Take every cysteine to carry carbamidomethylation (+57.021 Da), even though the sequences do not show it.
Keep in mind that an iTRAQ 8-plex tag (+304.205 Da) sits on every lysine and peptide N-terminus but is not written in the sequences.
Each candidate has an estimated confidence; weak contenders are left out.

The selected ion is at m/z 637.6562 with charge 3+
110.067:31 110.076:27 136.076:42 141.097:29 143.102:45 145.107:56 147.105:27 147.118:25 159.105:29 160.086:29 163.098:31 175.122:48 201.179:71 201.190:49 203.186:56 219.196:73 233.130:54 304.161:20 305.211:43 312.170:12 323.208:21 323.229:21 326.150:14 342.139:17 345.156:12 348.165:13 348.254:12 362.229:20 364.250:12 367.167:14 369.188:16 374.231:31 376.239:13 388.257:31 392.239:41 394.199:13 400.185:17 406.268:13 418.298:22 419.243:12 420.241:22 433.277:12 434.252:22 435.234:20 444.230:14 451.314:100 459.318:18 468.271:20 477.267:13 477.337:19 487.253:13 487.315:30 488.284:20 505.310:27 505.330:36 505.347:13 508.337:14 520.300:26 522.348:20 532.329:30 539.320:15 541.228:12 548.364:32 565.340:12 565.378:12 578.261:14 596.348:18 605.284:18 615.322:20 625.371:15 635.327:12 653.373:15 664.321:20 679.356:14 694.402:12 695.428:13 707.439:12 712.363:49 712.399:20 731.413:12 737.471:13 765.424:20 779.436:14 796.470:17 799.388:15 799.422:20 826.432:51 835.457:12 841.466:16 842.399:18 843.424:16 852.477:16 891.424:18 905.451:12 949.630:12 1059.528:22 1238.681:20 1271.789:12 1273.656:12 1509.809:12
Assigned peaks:
175.12: y1 +R
487.25: y4 +SQP
615.32: y5 +Q
712.36: y6 +P
1059.53: y9 +PYS
392.24: b1 +S
505.33: b2 +L
852.48: b5 +PYS
487.32: b2-H2O
364.25: a1
477.34: a2
136.08: Y immonium
305.21: intact tag
Top candidate: SLPYSPYSPQSQPR, probability 0.90
Modified residues: only the fixed ones; Chemical formula: C79[13C]7H131N22[15N]O26; Monoisotopic mass: 1909.9841 Da; Explained intensity: 17%; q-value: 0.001; Precursor neutral mass: 1909.947 Da; Order not shown by the fragments: P3-S5, P6-S8, S11-P13

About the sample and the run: The sample comes from Arachis hypogaea. Conditions of this sample: run type: fraction series; material: shell; extract: high-pH reversed-phase peptide fraction; itraq channels: mixed treatment conditions. Enzyme: trypsin. Instrument | TripleTOF 5600.